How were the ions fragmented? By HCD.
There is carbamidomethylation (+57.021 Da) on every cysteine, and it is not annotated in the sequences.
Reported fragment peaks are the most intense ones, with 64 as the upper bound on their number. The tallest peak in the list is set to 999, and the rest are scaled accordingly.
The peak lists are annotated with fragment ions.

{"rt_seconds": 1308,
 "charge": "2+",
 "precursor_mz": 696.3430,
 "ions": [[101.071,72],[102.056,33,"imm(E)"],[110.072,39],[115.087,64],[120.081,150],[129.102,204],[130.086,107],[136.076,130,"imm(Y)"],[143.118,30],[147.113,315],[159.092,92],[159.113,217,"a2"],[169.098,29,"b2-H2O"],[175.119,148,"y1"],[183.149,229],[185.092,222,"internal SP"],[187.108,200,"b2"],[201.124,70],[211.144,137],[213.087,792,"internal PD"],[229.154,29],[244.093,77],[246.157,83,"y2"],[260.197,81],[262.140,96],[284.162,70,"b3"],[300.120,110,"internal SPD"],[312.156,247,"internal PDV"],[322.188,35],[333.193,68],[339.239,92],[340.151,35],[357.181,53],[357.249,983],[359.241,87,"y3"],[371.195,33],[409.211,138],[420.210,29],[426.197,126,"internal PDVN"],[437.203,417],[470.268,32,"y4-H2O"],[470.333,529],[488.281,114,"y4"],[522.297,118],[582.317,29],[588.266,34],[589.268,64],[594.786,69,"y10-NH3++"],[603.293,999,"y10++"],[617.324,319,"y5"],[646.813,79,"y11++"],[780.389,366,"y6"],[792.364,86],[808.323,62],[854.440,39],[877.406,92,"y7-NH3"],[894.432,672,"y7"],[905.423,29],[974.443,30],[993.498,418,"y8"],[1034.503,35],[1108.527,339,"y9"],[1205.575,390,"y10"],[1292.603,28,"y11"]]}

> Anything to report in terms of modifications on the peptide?
No.

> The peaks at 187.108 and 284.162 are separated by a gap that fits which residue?
Gap of 97.054 observed, consistent with residue mass 97.053 for proline (P).

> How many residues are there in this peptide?
12 residues in total.

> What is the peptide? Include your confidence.
VSPDVNYEELAR, 99%

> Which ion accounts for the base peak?
The peak at m/z 603.293 comes from y10++, that is, the last 10 residues (PDVNYEELAR), charge 2+.

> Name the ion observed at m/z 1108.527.
At m/z 1108.527 the ion is y9, which denotes the last 9 residues (DVNYEELAR), charge 1+.